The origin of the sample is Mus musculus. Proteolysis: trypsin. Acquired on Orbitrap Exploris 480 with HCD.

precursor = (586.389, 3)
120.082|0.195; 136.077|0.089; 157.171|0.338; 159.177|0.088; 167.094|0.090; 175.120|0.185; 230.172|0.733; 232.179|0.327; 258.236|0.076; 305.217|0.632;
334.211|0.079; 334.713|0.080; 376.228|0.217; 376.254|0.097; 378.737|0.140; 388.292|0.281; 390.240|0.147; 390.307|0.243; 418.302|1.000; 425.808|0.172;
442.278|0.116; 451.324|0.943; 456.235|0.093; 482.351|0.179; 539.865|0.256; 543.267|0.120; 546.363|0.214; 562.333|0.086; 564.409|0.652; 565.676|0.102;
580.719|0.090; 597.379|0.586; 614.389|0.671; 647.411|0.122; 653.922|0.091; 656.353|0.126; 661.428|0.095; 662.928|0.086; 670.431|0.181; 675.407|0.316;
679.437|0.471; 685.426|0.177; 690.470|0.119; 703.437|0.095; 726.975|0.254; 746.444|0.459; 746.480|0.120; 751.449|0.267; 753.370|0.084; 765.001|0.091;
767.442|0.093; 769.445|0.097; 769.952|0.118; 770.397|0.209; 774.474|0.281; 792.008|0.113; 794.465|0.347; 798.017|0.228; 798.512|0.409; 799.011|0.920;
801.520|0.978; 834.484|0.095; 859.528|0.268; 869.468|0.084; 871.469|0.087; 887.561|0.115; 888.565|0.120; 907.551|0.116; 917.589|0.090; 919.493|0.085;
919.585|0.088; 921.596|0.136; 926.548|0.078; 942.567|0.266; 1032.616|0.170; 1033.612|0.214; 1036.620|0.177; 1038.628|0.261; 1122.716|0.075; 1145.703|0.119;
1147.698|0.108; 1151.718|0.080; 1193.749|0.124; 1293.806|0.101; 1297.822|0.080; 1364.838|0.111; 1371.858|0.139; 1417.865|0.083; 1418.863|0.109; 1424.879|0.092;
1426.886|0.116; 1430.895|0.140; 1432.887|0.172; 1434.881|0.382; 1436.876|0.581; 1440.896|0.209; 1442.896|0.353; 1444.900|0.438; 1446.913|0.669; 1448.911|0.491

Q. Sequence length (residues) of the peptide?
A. The peptide is 7 residues long.

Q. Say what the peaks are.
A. [(451.324, "y1 +K[+304.2071]"), (564.409, "y2 +I"), (679.437, "y3 +D"), (794.465, "y4 +D"), (907.551, "y5 +I"), (670.431, "y6(2+) +K[+304.2071]"), (418.302, "b1 +[+304.2071]-L"), (425.808, "b2(2+) +K[+304.2071]"), (482.351, "b3(2+) +I"), (539.865, "b4(2+) +D"), (1193.749, "b5 +D"), (597.379, "b5(2+)"), (653.922, "b6(2+) +I"), (661.428, "y3-H2O"), (390.307, "a1"), (580.719, "parent-NH3(3+)"), (305.217, "intact tag")]

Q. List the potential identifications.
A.
1. [+304.2071]-LK[+304.2071]IDDIK[+304.2071]: 99%

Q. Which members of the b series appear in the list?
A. b1, b2, b3, b4, b5 and b6.